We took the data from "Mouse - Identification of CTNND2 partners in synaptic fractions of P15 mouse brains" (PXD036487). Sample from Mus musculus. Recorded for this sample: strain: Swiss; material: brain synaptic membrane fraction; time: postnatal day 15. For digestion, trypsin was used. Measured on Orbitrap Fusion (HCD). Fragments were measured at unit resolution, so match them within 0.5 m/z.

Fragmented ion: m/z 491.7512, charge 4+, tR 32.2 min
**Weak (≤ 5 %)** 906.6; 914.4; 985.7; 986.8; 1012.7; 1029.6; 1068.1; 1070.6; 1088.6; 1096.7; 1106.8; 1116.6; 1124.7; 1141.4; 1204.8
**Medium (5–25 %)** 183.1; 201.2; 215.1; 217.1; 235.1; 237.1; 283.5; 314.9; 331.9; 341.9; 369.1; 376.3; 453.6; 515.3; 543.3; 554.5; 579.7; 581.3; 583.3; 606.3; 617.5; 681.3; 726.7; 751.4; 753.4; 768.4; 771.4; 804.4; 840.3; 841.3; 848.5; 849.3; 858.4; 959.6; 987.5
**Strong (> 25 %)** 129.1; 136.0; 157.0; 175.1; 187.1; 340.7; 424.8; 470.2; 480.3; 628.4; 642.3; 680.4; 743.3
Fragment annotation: y1 at 175.1; y3 at 369.1; y4 at 470.2; y5 at 583.3; y6 at 680.4; y6^2 at 340.7; y7 at 751.4; y7^2 at 376.3; y8 at 848.5; y8^2 at 424.8; b5 at 543.3; b7 at 771.4; b8 at 858.4; b9 at 987.5; b10 at 1116.6; y2-17 at 215.1; y9-18^2 at 480.3; y10-18 at 1088.6; b8-18 at 840.3; a2 at 201.2; a5 at 515.3; a6 at 628.4; y6+i at 681.3
Best hit: LDRGTLDSEEPAPLTHGR
Certainty: 99%
Chemical formula: C82H134N26O30 | Calculated monoisotopic mass: 1962.9759 Da | Error: -0.1 ppm | Organism: Mus musculus | Neutral mass: 1962.976 Da